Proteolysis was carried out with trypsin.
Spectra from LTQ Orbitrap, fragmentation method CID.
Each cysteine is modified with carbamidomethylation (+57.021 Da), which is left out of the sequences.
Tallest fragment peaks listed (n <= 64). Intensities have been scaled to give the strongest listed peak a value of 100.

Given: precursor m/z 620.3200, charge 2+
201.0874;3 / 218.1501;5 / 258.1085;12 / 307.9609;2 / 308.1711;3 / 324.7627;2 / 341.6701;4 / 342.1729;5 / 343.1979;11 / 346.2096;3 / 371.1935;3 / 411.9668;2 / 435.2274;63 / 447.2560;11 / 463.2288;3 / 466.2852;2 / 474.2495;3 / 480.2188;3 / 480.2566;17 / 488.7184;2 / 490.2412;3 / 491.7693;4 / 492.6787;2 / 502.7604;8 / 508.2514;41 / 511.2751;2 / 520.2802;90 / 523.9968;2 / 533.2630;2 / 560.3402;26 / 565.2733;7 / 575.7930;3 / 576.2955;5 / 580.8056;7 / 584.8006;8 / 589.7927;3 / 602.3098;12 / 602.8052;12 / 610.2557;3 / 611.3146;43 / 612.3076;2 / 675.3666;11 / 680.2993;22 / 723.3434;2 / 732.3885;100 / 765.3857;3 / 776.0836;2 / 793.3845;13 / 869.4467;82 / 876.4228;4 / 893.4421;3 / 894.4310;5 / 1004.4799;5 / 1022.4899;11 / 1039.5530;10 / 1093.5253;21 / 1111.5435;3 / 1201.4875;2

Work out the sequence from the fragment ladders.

Converting the precursor at m/z 620.3200 (2+) to neutral mass gives 1238.625 Da.

y ladder as read from the C-terminus, with water plus a proton (19.018) as the base:
y2 218.1501: +199.1323 = a gap that may be A + K (this step gives no order)
y3 346.2096: +128.0595 = Q
y4 447.2560: +101.0464 = T
y5 560.3402: +113.0842 = L/I
y6 675.3666: +115.0264 = D
y7 732.3885: +57.0219 = G
y8 869.4467: +137.0582 = H
y10 1039.5530: +170.1063 = a gap that may be A + V, or G + L/I (this step gives no order)
Last y ion to MH+: 200.08 = a gap that may be A + E (this step gives no order)

b ions, from the N-terminus, starting at a proton (1.007):
b2 201.0874: +200.0801 = a gap that may be A + E (this step gives no order)
b3 258.1085: +57.0211 = G
b4 371.1935: +113.0850 = L/I
b5 508.2514: +137.0579 = H
b6 565.2733: +57.0219 = G
b7 680.2993: +115.0260 = D
b8 793.3845: +113.0852 = L/I
b9 894.4310: +101.0465 = T
b10 1022.4899: +128.0589 = Q
b11 1093.5253: +71.0354 = A
Subtract the last b ion from the whole peptide (MH+, less water): 128.10 = K

From these steps alone: (200.0801 Da)GLHGDLTQAK. L stands for leucine or isoleucine, which have the same mass.

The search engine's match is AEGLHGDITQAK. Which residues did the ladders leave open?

- AE: calculated 200.080, observed 200.0801
Whole peptide: calculated 1238.626 Da, measured 1238.625.

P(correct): 99%
Peak annotations: {"b2": 201.0874, "y2": 218.1501, "b3": 258.1085, "int GLH": 308.1711, "a4": 343.1979, "y3": 346.2096, "b4": 371.1935, "y8(2+)": 435.2274, "y4": 447.2560, "a5": 480.2566, "b5-H2O": 490.2412, "y9(2+)": 491.7693, "b5": 508.2514, "y10-H2O(2+)": 511.2751, "y10(2+)": 520.2802, "y5": 560.3402, "b6": 565.2733, "y11-H2O(2+)": 575.7930, "y11-H2O(2+) 13C": 576.2955, "y11(2+)": 584.8006, "parent-H2O(2+)": 611.3146, "y6": 675.3666, "b7": 680.2993, "y7": 732.3885, "a8": 765.3857, "b8": 793.3845, "y8": 869.4467, "b9-H2O": 876.4228, "b9": 894.4310, "b10-H2O": 1004.4799, "b10": 1022.4899, "y10": 1039.5530, "b11": 1093.5253}